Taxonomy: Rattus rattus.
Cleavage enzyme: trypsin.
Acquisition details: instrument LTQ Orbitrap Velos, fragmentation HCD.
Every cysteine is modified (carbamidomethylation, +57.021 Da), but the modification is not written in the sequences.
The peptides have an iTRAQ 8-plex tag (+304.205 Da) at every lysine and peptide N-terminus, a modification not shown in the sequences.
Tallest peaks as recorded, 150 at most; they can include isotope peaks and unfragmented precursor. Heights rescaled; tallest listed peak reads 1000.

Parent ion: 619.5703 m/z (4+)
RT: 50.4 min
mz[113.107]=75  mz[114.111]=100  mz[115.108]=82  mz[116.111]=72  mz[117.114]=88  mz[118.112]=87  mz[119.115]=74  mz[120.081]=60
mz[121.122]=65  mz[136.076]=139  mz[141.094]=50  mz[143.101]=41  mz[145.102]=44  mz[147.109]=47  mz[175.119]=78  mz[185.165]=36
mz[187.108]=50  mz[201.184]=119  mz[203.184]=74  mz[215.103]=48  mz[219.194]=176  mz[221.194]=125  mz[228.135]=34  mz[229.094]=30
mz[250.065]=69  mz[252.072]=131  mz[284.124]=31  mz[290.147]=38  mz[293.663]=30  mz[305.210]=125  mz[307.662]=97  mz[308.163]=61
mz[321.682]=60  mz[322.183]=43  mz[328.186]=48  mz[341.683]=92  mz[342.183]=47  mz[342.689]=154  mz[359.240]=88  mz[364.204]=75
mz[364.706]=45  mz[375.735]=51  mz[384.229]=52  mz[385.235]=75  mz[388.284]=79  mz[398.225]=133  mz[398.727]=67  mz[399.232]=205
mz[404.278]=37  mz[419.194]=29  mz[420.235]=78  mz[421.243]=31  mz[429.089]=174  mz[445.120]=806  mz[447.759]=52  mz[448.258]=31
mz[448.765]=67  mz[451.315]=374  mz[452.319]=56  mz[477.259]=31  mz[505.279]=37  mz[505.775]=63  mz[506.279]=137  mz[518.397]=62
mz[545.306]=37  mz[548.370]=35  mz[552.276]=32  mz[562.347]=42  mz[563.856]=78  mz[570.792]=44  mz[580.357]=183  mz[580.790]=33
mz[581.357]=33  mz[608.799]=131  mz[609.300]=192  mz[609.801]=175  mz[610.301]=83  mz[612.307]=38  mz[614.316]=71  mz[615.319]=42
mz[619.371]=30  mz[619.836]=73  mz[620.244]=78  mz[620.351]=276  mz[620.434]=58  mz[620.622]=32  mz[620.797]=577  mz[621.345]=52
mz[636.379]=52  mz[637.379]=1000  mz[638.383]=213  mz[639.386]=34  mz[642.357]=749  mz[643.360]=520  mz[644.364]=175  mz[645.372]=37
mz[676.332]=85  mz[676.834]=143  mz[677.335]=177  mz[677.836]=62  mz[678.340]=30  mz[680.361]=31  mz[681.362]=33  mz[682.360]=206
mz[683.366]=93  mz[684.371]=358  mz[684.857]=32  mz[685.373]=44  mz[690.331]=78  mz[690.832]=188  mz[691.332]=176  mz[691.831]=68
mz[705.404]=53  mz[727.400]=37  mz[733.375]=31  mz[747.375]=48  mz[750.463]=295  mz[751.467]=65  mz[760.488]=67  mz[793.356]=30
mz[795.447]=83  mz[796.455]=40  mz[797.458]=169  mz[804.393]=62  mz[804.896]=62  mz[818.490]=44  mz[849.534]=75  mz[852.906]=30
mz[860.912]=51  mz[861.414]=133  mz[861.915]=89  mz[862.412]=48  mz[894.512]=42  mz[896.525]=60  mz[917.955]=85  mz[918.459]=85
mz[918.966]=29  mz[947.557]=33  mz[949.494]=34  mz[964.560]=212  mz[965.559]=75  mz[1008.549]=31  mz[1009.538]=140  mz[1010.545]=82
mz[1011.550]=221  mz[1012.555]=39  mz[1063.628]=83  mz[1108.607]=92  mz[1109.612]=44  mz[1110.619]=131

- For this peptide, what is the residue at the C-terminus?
  The residue is arginine (R).

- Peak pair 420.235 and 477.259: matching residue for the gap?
  The spacing comes out at 57.024. That corresponds to glycine (G), residue mass 57.021.

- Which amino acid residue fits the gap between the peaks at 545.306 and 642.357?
  The observed gap, 97.051, agrees with the residue mass of proline (P), 97.053.

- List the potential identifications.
  DGHLLM(ox)DGGYINNLPADIAR
P(correct): 99%

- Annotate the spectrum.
  - 175.119: y_1
- 359.240: y_3
- 545.306: y_5
- 642.357: y_6
- 321.682: y_6^2
- 420.235: b_1
- 477.259: b_2
- 614.316: b_3
- 307.662: b_3^2
- 727.400: b_4
- 364.204: b_4^2
- 608.799: b_9^2
- 690.331: b_10^2
- 860.912: b_13^2
- 621.345: y_11-18^2
- 136.076: imm Y
- 305.210: cleaved tag
- 113.107: tag reporter
- 114.111: tag reporter
- 115.108: tag reporter
- 116.111: tag reporter
- 117.114: tag reporter
- 118.112: tag reporter
- 119.115: tag reporter
- 121.122: tag reporter
- 308.163: b_3^2 13C
- 322.183: y_6^2 13C
- 364.706: b_4^2 13C
- 421.243: b_1 13C
- 609.300: b_9^2 13C
- 609.801: b_9^2 13C2
- 610.301: b_9^2 13C3
- 615.319: b_3 13C
- 643.360: y_6 13C
- 644.364: y_6 13C2
- 645.372: y_6 13C3

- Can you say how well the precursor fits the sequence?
  Compared with the calculated m/z (619.5705), the error amounts to -0.4 ppm.